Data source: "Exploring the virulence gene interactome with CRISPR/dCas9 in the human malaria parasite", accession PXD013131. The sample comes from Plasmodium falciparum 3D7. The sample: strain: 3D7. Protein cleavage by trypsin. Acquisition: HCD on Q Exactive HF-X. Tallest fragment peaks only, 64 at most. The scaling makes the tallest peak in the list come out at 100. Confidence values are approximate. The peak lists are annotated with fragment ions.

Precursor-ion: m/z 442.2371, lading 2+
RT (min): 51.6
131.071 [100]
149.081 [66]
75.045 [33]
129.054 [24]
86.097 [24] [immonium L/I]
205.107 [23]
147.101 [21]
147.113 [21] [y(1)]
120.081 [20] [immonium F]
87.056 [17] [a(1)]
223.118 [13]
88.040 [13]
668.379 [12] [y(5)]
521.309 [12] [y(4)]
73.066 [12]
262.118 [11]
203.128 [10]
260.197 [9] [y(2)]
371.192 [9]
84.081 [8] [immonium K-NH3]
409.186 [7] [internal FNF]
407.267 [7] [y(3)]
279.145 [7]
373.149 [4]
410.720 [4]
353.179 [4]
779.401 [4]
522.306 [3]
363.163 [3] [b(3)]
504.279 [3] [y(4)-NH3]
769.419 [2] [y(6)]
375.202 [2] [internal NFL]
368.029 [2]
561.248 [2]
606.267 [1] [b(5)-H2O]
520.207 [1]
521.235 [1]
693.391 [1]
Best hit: NTFNFLK
Confidence in the match: 99%
Modified residues: none | Chemical formula: C42H62N10O11 | Intensity explained: 29% | Bonds covered: 6 of 6 | From protein: Parasite-infected erythrocyte surface protein (PF3D7_0501200, Q8I488) | Protein positions: 57-63 | Neutral mass: 882.460 Da